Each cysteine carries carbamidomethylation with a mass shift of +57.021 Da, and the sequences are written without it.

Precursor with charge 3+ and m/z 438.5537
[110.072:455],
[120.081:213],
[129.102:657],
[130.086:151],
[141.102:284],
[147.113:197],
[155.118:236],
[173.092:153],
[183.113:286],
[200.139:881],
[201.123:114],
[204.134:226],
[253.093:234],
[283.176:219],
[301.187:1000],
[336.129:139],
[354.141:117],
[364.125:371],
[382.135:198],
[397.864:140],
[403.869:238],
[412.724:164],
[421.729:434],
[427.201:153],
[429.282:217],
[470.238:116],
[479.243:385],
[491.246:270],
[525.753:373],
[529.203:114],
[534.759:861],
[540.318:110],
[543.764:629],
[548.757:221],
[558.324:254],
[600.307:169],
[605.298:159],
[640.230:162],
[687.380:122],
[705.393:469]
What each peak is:
- 147.113: y1
- 204.134: y2
- 301.187: y3
- 429.282: y4
- 558.324: y5
- 705.393: y6
- 421.729: y7++
- 479.243: y8++
- 543.764: y9++
- 600.307: y10++
- 129.102: y1-H2O
- 130.086: y1-NH3
- 283.176: y3-H2O
- 540.318: y5-H2O
- 687.380: y6-H2O
- 412.724: y7-H2O++
- 470.238: y8-H2O++
- 534.759: y9-H2O++
- 200.139: a2
- 253.093: internal DH
- 364.125: internal EDH-H2O
- 382.135: internal EDH
- 529.203: internal EDHF
- 110.072: immonium H
- 120.081: immonium F
Possible identities: {"NIEDHFEKPGK": "almost certain, 99%"}
PTMs: none; Formula: C58H88N16O19; Monoisotopic mass: 1312.6412 Da; Share of listed intensity explained: 74%; Organism: Homo sapiens; Precursor neutral mass: 1312.639 Da; Residues the ladder does not order: none

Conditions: Material from Homo sapiens was analysed. The data were collected using HCD fragmentation.